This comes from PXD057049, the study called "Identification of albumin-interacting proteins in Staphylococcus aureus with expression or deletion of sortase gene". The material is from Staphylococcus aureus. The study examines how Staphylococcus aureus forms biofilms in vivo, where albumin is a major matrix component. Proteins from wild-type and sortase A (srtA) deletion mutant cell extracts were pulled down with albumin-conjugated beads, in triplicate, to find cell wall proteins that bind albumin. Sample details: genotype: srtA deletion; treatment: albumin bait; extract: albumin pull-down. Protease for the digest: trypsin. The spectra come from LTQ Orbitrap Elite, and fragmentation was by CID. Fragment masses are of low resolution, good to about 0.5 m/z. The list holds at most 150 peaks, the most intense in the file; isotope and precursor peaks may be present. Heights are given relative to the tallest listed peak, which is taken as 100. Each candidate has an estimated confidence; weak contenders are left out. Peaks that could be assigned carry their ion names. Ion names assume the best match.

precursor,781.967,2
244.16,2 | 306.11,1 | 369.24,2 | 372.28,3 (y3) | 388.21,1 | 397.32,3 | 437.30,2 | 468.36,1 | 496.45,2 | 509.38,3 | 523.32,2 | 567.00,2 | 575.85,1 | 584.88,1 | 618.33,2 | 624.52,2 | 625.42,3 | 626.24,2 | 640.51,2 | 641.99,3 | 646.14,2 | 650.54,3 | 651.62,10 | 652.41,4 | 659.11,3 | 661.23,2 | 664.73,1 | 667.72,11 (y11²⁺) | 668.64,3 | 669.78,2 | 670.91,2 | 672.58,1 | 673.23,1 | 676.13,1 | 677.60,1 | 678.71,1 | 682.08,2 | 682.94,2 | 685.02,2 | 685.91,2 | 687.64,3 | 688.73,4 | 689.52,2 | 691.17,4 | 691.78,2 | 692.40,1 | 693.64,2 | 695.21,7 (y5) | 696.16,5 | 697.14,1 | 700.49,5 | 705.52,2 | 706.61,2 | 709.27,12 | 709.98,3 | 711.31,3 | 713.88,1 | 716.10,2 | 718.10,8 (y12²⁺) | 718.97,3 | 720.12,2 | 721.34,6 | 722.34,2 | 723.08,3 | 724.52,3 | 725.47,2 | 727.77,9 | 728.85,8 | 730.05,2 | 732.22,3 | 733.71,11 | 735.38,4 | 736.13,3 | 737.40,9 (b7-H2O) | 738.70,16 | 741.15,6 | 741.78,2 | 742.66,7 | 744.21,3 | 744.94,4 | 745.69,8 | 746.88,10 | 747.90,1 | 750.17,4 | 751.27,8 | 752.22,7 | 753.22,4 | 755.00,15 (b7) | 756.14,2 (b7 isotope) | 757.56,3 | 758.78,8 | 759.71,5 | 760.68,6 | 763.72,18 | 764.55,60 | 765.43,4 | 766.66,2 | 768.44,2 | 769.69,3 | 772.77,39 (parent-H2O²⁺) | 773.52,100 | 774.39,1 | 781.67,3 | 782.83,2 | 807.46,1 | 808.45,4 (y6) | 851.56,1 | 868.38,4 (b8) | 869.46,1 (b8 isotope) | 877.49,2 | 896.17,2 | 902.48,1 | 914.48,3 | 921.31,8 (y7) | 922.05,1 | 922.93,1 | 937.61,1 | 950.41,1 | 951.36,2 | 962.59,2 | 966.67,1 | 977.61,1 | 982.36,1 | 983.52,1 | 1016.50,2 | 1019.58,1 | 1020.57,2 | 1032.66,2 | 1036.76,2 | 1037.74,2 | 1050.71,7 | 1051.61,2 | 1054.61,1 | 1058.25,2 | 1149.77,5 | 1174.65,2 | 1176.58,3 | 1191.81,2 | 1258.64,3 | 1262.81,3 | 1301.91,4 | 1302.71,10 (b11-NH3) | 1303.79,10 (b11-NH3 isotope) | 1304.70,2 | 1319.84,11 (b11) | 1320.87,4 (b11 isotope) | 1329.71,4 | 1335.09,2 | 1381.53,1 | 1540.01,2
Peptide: QTALVELLK[Carboxymethyl]HKPK
Match confidence: 75%
Other contenders: nothing close